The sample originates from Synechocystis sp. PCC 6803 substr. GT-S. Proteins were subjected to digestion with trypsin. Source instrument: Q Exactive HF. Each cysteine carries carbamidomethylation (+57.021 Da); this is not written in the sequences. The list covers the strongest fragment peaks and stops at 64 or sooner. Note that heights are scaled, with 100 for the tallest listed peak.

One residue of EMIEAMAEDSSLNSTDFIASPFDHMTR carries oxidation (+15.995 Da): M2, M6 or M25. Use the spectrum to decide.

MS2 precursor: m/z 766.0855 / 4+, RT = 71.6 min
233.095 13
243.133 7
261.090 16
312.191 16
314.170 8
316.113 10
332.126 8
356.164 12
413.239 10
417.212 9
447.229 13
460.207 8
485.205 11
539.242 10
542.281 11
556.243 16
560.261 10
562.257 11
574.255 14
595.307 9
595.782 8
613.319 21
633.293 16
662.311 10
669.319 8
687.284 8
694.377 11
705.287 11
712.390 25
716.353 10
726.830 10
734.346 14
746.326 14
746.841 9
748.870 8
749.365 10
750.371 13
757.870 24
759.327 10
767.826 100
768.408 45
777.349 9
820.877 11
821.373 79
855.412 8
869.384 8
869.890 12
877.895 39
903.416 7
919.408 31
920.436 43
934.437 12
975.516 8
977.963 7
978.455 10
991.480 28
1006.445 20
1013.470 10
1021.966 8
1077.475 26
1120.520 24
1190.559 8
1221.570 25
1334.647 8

The modification is assigned to M25: EMIEAMAEDSSLNSTDFIASPFDHM(ox)TR. Placement on M25 fits y(15)(2+) at 877.895, y(7) at 919.408 and y(9) at 1077.475; placement on M6 does not. ion(s): y(15)(2+) at 877.895, y(7) at 919.408 and y(9) at 1077.475 | fits: M25 | does not fit: M2.

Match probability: 0.98
Ions assigned:
* 233.095 = a(2)
* 261.090 = b(2)
* 314.170 = int. IEA
* 316.113 = int. AED
* 332.126 = int. EAM
* 356.164 = b(3)-H2O
* 460.207 = y(7)(2+)
* 485.205 = b(4)-H2O
* 539.242 = y(9)(2+)
* 556.243 = b(5)-H2O
* 560.261 = y(4)
* 574.255 = b(5)
* 595.782 = y(10)(2+)
* 669.319 = y(11)(2+)
* 687.284 = b(6)-H2O
* 705.287 = b(6)
* 726.830 = y(12)(2+)
* 777.349 = y(13)(2+)
* 820.877 = y(14)(2+)
* 855.412 = y(7)-CH4SO
* 869.384 = y(15)-NH3(2+)
* 869.890 = y(15)-NH3(2+) M+1
* 877.895 = y(15)(2+)
* 919.408 = y(7)
* 934.437 = y(16)(2+)
* 977.963 = y(17)(2+)
* 1006.445 = y(8)
* 1077.475 = y(9)
* 1190.559 = y(10)